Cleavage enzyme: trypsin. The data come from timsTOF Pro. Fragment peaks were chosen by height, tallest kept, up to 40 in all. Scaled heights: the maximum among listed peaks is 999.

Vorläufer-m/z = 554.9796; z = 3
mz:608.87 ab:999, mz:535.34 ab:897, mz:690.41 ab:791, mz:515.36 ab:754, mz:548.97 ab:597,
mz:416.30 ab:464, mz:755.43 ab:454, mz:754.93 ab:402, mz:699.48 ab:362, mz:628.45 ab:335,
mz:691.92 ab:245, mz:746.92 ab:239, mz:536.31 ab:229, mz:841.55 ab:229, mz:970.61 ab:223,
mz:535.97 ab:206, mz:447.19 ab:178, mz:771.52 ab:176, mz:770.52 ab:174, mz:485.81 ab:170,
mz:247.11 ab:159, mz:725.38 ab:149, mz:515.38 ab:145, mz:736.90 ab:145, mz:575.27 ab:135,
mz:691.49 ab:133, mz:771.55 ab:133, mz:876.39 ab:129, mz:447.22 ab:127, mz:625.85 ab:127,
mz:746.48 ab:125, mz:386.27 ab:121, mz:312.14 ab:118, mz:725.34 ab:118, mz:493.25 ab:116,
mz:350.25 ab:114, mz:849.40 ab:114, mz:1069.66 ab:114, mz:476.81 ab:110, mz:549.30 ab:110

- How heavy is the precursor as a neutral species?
  1661.917 Da. Working: subtract the proton mass 1.00728 from the m/z, then multiply by 3.

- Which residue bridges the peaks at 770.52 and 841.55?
  The spacing of 71.03 matches alanine (A), whose residue mass is 71.04.

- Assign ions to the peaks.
  416.30: y3+
515.36: y4+
628.45: y5+
699.48: y6+
350.25: y6++
770.52: y7+
841.55: y8+
970.61: y9+
485.81: y9++
1069.66: y10+
535.34: y10++
608.87: y11++
690.41: y12++
754.93: y13++
535.97: y14+++
447.19: b4+
476.81: y9-H2O++
548.97: p-H2O+++
549.30: p-NH3+++
536.31: y14+++ isotope
755.43: y13++ isotope

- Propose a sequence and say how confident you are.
  GPEYFVEAAALVLKR
Conf.: 99%